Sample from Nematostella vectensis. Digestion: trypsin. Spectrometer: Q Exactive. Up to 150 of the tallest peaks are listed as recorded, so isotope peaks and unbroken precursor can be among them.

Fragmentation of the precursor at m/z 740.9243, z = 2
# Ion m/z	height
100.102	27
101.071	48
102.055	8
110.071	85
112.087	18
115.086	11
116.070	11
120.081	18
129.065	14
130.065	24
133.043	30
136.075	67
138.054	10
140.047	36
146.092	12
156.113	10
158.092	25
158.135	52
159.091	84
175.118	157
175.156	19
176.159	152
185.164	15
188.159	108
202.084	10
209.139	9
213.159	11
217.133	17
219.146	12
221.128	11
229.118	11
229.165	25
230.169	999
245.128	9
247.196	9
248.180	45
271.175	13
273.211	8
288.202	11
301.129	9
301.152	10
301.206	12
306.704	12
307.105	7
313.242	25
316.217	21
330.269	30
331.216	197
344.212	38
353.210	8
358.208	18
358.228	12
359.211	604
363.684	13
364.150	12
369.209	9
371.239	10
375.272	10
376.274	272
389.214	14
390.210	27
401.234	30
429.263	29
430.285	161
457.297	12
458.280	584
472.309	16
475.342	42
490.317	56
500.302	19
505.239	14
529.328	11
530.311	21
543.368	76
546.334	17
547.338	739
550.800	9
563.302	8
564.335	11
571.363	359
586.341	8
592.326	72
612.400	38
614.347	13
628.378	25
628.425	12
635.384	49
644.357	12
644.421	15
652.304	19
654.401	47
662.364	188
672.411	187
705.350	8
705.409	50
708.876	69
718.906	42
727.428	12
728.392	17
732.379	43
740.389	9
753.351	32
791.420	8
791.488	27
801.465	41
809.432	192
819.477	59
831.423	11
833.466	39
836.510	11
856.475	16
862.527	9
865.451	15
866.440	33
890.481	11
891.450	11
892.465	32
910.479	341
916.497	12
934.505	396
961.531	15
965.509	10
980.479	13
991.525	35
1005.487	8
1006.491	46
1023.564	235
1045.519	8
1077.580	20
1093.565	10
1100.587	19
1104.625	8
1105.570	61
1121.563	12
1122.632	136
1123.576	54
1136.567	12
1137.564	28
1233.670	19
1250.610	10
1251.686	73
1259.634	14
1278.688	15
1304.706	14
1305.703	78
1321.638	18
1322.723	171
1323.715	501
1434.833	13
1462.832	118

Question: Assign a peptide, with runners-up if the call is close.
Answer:
* [TMT6plex]-EVITFDGNK[TMT6plex] (confidence 99%)

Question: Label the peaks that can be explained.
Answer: 376.274 = y1, 490.317 = y2, 547.338 = y3, 662.364 = y4, 809.432 = y5, 910.479 = y6, 1023.564 = y7, 1122.632 = y8, 359.211 = b1, 458.280 = b2, 571.363 = b3, 672.411 = b4, 819.477 = b5, 934.505 = b6, 991.525 = b7, 1105.570 = b8, 472.309 = y2-H2O, 529.328 = y3-H2O, 530.311 = y3-NH3, 644.357 = y4-H2O, 791.420 = y5-H2O, 892.465 = y6-H2O, 1104.625 = y8-H2O, 654.401 = b4-H2O, 801.465 = b5-H2O, 916.497 = b6-H2O, 331.216 = a1, 430.285 = a2, 543.368 = a3, 791.488 = a5, 1077.580 = a8, 185.164 = int. VI-CO, 213.159 = int. VI, 364.150 = int. TFD, 102.055 = immonium E, 120.081 = immonium F, 230.169 = whole tag